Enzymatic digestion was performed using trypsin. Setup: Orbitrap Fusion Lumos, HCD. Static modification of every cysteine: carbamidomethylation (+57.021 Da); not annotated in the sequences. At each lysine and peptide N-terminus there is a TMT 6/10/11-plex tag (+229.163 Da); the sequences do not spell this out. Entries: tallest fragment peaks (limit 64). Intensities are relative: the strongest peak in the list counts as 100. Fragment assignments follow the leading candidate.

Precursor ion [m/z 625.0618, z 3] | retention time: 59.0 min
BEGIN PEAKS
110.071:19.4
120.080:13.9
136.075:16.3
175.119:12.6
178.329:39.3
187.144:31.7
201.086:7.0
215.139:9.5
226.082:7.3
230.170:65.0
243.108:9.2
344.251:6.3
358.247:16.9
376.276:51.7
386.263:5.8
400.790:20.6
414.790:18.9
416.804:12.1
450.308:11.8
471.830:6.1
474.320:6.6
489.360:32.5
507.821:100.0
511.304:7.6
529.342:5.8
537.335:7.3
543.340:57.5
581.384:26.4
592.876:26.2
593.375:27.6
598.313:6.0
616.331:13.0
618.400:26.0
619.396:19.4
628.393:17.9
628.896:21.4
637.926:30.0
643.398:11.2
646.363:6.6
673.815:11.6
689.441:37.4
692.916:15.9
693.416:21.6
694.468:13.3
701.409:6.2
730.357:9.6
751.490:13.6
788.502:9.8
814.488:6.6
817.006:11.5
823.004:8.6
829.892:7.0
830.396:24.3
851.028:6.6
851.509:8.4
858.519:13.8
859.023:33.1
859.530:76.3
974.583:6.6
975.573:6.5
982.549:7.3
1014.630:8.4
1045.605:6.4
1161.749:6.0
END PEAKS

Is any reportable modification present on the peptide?
No modifications to list.

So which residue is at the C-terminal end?
Lysine [K].

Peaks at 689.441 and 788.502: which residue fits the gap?
Subtraction gives 99.061, which matches the residue mass of valine (V) (99.068).

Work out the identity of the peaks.
376.276 y1 +K | 489.360 y2 +L | 618.400 y3 +E | 689.441 y4 +A | 788.502 y5 +V | 1045.605 y8 +ADA | 358.247 b2(2+) +KQ | 414.790 b3(2+) +L | 450.308 b4(2+) +A | 1014.630 b5 +D | 507.821 b5(2+) | 543.340 b6(2+) +A | 592.876 b7(2+) +V | 628.393 b8(2+) +A | 692.916 b9(2+) +E | 201.086 AE internal | 230.170 intact tag | 593.375 b7(2+) iso1 | 628.896 b8(2+) iso1 | 693.416 b9(2+) iso1

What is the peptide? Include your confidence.
KQLADAVAELK (confidence 99%)

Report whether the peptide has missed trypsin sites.
Uncut after K1; total 1.